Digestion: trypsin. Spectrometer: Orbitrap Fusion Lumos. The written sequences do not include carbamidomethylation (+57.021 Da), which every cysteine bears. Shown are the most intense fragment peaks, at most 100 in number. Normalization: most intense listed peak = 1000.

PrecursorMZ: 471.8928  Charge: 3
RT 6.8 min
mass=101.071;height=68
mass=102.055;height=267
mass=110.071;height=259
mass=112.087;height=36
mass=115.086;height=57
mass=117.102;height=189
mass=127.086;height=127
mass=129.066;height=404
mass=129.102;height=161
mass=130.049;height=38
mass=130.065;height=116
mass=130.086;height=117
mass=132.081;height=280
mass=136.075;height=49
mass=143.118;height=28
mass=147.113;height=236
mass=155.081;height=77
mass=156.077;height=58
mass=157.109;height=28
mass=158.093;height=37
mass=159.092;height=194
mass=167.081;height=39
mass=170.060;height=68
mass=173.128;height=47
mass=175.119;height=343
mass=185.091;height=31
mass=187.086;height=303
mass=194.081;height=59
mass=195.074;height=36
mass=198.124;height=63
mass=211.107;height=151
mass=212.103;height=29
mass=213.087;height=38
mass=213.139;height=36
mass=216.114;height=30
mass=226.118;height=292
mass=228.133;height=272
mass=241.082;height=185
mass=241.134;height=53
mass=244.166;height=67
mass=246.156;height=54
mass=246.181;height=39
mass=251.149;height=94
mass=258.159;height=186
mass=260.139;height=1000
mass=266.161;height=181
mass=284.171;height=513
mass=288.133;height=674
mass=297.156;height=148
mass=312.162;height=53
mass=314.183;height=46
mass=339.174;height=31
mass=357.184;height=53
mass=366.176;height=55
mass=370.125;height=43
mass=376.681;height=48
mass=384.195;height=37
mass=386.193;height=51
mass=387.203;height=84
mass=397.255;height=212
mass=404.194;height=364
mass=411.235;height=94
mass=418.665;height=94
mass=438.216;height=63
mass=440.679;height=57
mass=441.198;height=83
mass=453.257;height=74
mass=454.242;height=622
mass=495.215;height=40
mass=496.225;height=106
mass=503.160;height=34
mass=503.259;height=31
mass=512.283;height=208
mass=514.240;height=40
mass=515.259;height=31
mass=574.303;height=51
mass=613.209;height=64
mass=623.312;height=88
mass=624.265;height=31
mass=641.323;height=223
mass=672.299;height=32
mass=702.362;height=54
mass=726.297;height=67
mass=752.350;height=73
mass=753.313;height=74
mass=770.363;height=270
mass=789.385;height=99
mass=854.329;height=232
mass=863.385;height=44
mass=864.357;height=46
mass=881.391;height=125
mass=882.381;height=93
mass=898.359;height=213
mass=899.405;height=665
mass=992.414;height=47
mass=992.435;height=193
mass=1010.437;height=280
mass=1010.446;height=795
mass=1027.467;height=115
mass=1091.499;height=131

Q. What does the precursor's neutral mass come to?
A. M = (m/z − 1.00728) × 3 = 1412.657 Da.

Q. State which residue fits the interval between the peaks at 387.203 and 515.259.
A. Taking the difference yields 128.056, in agreement with glutamine (Q), residue mass 128.059.

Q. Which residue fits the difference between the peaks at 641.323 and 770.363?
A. A residue mass of 129.043, that of glutamate (E), matches the observed gap of 129.040.

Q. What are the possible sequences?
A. TWVQEEEDIHK - very high, 99%

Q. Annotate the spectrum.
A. Q immonium (101.071); E immonium (102.055); H immonium (110.071); y(1)-18 (129.102); y(1)-17 (130.086); y(1) (147.113); W immonium (159.092); int(VQ) (228.133); int(IH) (251.149); a(2) (260.139); y(2)-18 (266.161); y(2) (284.171); b(2) (288.133); y(5)-18(2+) (312.162); int(DIH) (366.176); y(6)-18(2+) (376.681); b(3) (387.203); y(3) (397.255); y(7)-18(2+) (441.198); int(EDIH) (495.215); int(EEED) (503.160); y(4) (512.283); y(8)(2+) (514.240); b(4) (515.259); y(5)-18 (623.312); y(5) (641.323); y(6)-18 (752.350); y(6) (770.363); y(7)-18 (881.391); y(7)-17 (882.381); y(7) (899.405); y(8)-17 (1010.446); y(8) (1027.467)

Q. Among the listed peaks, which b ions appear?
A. b2, b3 and b4.